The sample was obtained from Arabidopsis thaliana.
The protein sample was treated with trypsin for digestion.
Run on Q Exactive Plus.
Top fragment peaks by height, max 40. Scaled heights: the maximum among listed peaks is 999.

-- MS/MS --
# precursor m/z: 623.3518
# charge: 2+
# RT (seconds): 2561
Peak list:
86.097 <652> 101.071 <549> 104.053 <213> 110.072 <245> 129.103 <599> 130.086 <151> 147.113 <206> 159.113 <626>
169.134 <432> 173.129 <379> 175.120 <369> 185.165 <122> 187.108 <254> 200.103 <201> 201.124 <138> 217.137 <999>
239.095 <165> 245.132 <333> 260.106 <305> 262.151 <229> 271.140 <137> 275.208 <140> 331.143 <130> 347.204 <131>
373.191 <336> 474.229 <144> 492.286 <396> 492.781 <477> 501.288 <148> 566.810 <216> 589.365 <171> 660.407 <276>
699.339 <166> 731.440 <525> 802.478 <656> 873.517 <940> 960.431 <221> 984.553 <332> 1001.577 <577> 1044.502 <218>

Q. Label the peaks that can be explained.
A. 217.137 [a2]; 873.517 [y9]; 802.478 [y8]; 86.097 [imm L/I]; 129.103 [y1-H2O]; 1001.577 [y10]; 101.071 [imm Q]; 731.440 [y7]; 492.781 [y10-NH3++]; 492.286 [y10-H2O++]; 373.191 [b3]; 245.132 [b2]; 984.553 [y10-NH3]; 260.106 [int(MQ)]; 660.407 [y6]; 566.810 [y11++]; 104.053 [imm M]; 147.113 [y1]; 200.103 [int(QA)]; 589.365 [y5]; 130.086 [y1-NH3]; 501.288 [y10++]; 275.208 [y2]; 271.140 [int(QAA)]; 331.143 [int(MQA)]

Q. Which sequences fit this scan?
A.
1. IMQAAAASNLKK - 99%